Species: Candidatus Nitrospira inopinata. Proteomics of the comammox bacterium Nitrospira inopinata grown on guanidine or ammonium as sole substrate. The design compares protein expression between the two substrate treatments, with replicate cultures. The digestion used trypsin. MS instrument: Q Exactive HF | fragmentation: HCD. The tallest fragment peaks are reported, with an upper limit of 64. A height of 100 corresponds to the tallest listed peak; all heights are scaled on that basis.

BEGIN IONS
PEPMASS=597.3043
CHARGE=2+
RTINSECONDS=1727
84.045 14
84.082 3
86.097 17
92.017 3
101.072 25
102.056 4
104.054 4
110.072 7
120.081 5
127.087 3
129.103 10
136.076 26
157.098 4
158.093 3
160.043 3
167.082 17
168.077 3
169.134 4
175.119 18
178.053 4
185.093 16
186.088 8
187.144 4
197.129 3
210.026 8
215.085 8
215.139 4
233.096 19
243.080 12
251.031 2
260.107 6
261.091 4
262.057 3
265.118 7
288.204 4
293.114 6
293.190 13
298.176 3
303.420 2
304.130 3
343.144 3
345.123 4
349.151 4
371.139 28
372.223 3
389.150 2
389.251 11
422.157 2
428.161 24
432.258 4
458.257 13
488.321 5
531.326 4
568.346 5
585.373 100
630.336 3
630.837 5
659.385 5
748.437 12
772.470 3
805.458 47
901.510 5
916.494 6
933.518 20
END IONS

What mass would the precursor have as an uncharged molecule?
Neutral mass = 2 × (m/z − 1.00728) = 1192.594 Da.

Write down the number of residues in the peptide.
It has 10 residues.

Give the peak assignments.
84.045 = imm E-18, 86.097 = imm L/I, 101.072 = imm Q, 102.056 = a1, 104.054 = imm M, 136.076 = imm Y, 158.093 = y1-17, 169.134 = PV-28 internal, 175.119 = y1, 186.088 = QG internal, 187.144 = TI-28 internal, 197.129 = PV internal, 215.139 = TI internal, 233.096 = a2, 243.080 = b2-18, 260.107 = MQ internal, 261.091 = b2, 288.204 = y2, 293.190 = y5^2+, 298.176 = PVT internal, 349.151 = QGY internal, 371.139 = b3-18, 372.223 = y3-17, 389.150 = b3, 389.251 = y3, 428.161 = b4-18, 458.257 = y8-18^2+, 488.321 = y4, 568.346 = y5-17, 585.373 = y5, 748.437 = y6, 805.458 = y7, 916.494 = y8-17, 933.518 = y8

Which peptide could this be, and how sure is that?
EMQGYPVTIR - almost certain, 99%

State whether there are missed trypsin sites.
No, none.